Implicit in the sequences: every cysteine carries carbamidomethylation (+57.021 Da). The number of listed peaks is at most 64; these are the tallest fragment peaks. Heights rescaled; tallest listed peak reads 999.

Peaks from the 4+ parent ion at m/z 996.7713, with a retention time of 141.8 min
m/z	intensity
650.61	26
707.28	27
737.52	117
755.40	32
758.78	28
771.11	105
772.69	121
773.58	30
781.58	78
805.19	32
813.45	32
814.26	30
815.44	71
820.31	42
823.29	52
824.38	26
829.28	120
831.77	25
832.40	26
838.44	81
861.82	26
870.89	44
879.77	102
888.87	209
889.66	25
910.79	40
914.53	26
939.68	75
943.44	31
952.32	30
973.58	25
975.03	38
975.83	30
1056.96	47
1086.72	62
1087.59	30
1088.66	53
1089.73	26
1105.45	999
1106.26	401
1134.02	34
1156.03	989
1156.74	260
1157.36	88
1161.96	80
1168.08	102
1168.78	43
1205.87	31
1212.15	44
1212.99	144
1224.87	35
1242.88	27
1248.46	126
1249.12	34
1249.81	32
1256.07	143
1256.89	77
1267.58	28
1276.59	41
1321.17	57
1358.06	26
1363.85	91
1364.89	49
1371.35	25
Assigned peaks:
  1088.66 y10
  975.03 y19^2
  1105.45 y21^2 +PY
  1156.03 y22^2 +T
  771.11 y22^3
  1212.15 y23^2 +I
  1256.07 y24^2 +S
  973.58 y9-18
  813.45 b8-18
  1089.73 y10 13C
What it could be:
#1 LEAGLPLHGQDLTESITPYEGGIAFASKPLIDADFIGK: very likely
Mods: none
Elemental formula: C182H283N43O57
Explained intensity: 41%
Cleavages seen: 6 of 37
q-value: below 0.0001
Protein: Aminomethyltransferase (gcvT, A6QH81)
Measured neutral mass: 3983.056 Da

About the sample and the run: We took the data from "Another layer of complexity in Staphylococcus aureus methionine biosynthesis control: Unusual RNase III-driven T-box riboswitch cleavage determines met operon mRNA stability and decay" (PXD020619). This sample is of Staphylococcus aureus subsp. aureus str. Newman origin. Experimental condition: strain: Newman; material: cells; medium: chemically defined medium without methionine; treatment: methionine addition after methionine deprivation; dose: 10 mM methionine; time: 240 min after methionine addition; method: Orbitrap Elite, label-free. The enzyme used for digestion was trypsin. Ions fragmented via CID. Expect fragment mass errors of up to 0.5 m/z.